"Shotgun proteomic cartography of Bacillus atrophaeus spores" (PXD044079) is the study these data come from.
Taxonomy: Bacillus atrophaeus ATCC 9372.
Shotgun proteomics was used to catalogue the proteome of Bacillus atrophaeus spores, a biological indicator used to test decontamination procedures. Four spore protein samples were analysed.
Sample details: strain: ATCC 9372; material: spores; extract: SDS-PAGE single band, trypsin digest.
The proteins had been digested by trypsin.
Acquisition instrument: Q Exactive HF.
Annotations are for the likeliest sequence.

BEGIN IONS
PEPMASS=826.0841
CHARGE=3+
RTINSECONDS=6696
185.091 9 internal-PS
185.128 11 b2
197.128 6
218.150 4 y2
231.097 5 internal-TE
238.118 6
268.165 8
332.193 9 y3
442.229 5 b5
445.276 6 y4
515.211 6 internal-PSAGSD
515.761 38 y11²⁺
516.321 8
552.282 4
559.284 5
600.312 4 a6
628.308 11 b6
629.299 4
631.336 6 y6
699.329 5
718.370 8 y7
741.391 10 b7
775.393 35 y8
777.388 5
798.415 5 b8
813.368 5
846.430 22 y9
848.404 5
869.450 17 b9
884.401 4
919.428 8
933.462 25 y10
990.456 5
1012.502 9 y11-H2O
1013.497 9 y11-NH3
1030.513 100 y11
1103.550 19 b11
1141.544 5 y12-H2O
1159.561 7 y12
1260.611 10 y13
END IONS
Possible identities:
#1 LAAGEWIGAYALTEPSAGSDALNAK (99%)
PTMs: none
Theoretical neutral mass: 2475.2282 Da
Precursor mass error: +0.9 ppm
Share of listed intensity explained: 83%
Cleavages seen: 18 of 24
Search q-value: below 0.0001
Protein: Acyl-CoA dehydrogenase (BATR1942_02810, A0ABM5LUK9)
Position in protein: 137-161
Taxon: Bacillus atrophaeus